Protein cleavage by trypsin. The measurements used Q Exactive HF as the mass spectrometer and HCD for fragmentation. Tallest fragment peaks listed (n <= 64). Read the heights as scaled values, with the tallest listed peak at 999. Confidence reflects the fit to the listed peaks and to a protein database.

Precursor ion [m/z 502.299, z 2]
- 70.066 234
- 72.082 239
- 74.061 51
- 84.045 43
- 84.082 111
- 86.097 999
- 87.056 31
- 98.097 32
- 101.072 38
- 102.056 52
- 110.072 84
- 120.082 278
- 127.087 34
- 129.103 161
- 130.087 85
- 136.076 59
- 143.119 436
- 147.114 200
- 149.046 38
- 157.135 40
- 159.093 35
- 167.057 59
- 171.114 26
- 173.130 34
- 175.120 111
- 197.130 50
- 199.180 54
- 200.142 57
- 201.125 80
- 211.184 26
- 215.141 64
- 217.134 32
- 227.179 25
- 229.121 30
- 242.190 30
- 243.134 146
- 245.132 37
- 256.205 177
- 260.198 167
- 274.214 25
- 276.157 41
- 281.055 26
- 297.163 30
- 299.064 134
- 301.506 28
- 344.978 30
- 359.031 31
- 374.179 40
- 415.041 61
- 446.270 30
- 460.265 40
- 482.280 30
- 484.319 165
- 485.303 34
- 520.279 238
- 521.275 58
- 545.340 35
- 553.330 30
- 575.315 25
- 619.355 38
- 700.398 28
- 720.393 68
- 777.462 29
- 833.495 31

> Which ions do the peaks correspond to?
70.07	imm. P
72.08	imm. V
74.06	imm. T
84.05	imm. E-H2O
84.08	imm. K-NH3
86.10	imm. L/I
102.06	imm. E
120.08	imm. F
129.10	y1-H2O
130.09	y1-NH3
143.12	a1
147.11	y1
171.11	b1
173.13	internal TV-CO
197.13	internal VP
201.13	internal TV
215.14	internal LT
217.13	internal PF-CO
245.13	internal PF
256.21	a2
276.16	y2
484.32	b4
520.28	y4
619.36	y5
720.39	y6
833.50	y7

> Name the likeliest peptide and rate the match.
[Carbamidomethyl]-LLTVPFEK
ID confidence: 90%

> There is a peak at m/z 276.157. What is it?
The signal at m/z 276.157 corresponds to y2, namely the last 2 residues (EK), charge 1+.